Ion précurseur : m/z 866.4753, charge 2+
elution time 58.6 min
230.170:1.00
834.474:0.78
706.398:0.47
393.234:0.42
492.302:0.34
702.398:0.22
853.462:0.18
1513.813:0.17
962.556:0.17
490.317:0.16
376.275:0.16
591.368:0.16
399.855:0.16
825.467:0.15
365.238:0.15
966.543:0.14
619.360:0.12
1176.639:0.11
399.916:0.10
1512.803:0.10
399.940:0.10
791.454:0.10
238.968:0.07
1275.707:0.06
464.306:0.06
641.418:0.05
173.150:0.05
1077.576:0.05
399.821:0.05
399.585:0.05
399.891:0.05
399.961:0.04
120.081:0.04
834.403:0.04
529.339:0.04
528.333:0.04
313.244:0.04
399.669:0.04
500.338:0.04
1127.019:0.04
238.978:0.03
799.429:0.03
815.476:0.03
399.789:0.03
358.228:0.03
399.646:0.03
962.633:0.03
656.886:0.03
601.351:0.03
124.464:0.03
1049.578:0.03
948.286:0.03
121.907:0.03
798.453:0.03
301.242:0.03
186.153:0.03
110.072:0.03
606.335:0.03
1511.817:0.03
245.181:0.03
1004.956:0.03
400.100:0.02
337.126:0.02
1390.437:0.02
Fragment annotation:
376.275	y1
490.317	y2
619.360	y3
393.234	b1
492.302	b2
591.368	b3
706.398	b4
853.462	b5
966.543	b6
601.351	y3-H2O
702.398	y4-CH4SO
815.476	y5-CH4SO
1077.576	y7-CH4SO
1176.639	y8-CH4SO
1275.707	y9-CH4SO
1049.578	b7-CH4SO
365.238	a1
464.306	a2
825.467	a5
834.474	parent-CH4SO²⁺
120.081	F immonium
230.170	whole tag
Top candidate: (tmt)-YVVDFLM(ox)ENK(tmt) (99%)
Mods: a TMT 6/10/11-plex tag on the N-terminus, oxidation on M7 and a TMT 6/10/11-plex tag on K10 | Formula: C74[13C]8H128N14[15N]2O22S | Calculated mass: 1730.9319 Da | Precursor mass error: +2.4 ppm | Bond coverage: 9 of 9 | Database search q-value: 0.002 | Protein's organism: Rattus norvegicus | Measured neutral mass: 1730.936 Da | Order not fixed by the main ion series: none

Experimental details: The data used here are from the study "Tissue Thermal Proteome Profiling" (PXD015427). In terms of species, the sample is from Rattus norvegicus. Proteins were proteolysed with trypsin. Fragment spectra were generated by HCD and measured on Q Exactive.